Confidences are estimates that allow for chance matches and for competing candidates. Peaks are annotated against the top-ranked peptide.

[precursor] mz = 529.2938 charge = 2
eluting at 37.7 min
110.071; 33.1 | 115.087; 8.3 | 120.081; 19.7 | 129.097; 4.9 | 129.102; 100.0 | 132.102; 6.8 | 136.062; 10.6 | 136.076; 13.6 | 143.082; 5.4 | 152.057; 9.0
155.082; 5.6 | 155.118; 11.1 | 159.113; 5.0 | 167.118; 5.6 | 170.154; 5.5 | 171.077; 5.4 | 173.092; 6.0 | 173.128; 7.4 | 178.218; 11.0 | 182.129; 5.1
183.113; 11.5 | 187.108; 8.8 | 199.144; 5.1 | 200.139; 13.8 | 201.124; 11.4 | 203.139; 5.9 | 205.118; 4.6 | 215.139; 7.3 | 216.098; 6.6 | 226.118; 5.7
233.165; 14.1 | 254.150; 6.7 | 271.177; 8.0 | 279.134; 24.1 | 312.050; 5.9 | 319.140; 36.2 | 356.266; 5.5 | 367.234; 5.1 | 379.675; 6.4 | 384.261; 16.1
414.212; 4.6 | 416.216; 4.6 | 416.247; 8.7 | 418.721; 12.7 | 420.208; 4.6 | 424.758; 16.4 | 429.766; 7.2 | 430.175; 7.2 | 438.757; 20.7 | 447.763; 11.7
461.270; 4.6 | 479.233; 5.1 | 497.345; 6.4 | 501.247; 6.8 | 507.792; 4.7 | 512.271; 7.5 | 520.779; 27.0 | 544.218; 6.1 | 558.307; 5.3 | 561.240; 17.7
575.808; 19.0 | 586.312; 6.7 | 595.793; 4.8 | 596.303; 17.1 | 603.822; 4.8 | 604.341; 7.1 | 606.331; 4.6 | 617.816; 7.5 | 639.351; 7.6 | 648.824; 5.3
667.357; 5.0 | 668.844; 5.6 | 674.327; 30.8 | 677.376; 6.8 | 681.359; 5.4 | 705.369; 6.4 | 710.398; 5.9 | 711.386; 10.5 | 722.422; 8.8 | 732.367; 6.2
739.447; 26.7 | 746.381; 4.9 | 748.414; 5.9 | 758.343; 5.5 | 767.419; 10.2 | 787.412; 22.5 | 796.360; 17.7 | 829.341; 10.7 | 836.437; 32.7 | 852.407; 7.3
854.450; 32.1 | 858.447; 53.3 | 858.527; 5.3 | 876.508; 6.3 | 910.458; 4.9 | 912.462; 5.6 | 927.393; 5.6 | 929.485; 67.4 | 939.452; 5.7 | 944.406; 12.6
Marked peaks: y2 +HY 319.140 | y4 +NQ 561.240 | y5 +L 674.327 | y6 +L 787.412 | y7 +A 858.447 | y8 +A 929.485 | b2 +KA 200.139 | b3 +A 271.177 | b4 +L 384.261 | b5 +L 497.345 | b7 +NQ 739.447 | b8 +H 876.508 | b8^2+ 438.757 | y3-NH3 430.175 | y4-NH3 544.218 | y8-NH3 912.462 | b2-H2O 182.129 | b2-NH3 183.113 | b3-NH3 254.150 | b4-NH3 367.234 | b7-NH3 722.422 | a4 356.266 | p-NH3^2+ 520.779 | immonium H 110.071 | immonium Y 136.076
Putative IDs: {"KAALLNQHY": "99%"}
Molecular formula: C48H76N14O13 | Theoretical neutral mass: 1056.5716 Da | Error: +1.3 ppm | Bonds covered: 7 of 8 | Source protein: Bifunctional glutamate/proline--tRNA ligase (EPRS1, P07814) | Location: 216-224 | Organism: Homo sapiens | Neutral mass: 1056.573 Da

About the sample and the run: Sample origin: Homo sapiens. Enzyme: none (no digestion step). Run on Orbitrap Fusion Lumos, fragmented with HCD.